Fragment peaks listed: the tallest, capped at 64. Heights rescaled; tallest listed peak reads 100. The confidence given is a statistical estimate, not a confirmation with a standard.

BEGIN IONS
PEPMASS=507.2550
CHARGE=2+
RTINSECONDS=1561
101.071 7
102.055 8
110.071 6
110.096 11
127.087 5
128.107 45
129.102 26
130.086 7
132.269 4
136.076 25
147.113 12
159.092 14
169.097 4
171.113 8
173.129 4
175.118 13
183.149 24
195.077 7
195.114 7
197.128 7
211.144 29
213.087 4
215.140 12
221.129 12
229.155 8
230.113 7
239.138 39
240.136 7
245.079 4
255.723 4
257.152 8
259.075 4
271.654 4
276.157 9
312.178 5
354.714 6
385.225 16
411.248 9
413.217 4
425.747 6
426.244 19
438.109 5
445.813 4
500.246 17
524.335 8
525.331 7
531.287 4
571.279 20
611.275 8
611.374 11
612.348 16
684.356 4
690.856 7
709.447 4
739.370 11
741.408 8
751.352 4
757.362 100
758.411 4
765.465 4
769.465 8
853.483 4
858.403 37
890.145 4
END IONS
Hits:
- [Acetyl]-LTWASHEK	confident
Modified residues: acetylation on the N-terminus; Monoisotopic mass: 1012.4978 Da; Error: -2.3 ppm; Source protein: Protein S100-A9 (S100A9, P06702); Position in protein: 86-93; Protein's organism: Homo sapiens; Measured neutral mass: 1012.495 Da; Order not shown by the fragments: none
Assigned peaks:
- y1+ +K, 147.113
- y2+ +E, 276.157
- y3+ +H, 413.217
- y4+ +S, 500.246
- y5+ +A, 571.279
- y6+ +W, 757.362
- y7+ +T, 858.403
- b2+ +[Acetyl]-LT, 257.152
- y1-H2O+, 129.102
- y1-NH3+, 130.086
- b2-H2O+, 239.138
- a1+, 128.107
- a2+, 229.155
- immonium E, 102.055
- immonium H, 110.071
- immonium W, 159.092

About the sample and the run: Sample source (organism): Homo sapiens. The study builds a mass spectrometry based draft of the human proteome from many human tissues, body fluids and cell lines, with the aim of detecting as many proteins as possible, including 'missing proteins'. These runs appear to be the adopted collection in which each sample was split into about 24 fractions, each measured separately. Digested with trypsin. The fragmentation method was HCD.